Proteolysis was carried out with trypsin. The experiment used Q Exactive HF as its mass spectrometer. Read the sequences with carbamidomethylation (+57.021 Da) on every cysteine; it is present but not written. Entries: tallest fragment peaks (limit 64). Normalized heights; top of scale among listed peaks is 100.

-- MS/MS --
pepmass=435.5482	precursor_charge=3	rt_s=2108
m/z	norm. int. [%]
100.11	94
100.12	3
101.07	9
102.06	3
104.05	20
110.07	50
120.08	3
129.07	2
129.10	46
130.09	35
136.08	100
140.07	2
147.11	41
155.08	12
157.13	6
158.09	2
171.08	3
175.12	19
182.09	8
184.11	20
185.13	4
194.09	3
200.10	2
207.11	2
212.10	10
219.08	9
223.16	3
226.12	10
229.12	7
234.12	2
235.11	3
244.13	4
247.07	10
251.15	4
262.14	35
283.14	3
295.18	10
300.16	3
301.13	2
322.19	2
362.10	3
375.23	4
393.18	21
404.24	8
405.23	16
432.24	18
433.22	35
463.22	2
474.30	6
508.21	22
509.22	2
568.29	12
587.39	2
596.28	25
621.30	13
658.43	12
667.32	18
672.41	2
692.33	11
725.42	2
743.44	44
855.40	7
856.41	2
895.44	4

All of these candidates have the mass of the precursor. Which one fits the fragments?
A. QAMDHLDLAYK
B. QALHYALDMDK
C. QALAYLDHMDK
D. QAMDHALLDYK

B
Series b and y, matched ions: 2 for A, 8 for B, 4 for C and 2 for D.

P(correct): 0.99
Peak labels: 136.08 (Y immonium) | 110.07 (H immonium) | 129.10 (y1-H2O) | 147.11 (y1) | 130.09 (y1-NH3) | 262.14 (y2) | 433.22 (b4-NH3) | 596.28 (b5-NH3) | 508.21 (y4) | 393.18 (y3) | 104.05 (M immonium) | 432.24 (b4-H2O) | 667.32 (b6-NH3) | 621.30 (y5) | 692.33 (y6) | 247.07 (internal DM) | 295.18 (b3-H2O) | 219.08 (internal DM-CO) | 101.07 (a1) | 182.09 (b2-H2O) | 855.40 (y7) | 229.12 (internal LD) | 157.13 (internal AL-CO) | 185.13 (internal AL) | 244.13 (y2-H2O) | 251.15 (internal LH) | 362.10 (internal DMD) | 235.11 (internal YA) | 223.16 (internal LH-CO) | 300.16 (internal ALD) | 322.19 (internal ALH) | 463.22 (internal YALD) | 207.11 (internal YA-CO) | 200.10 (b2) | 301.13 (internal HY)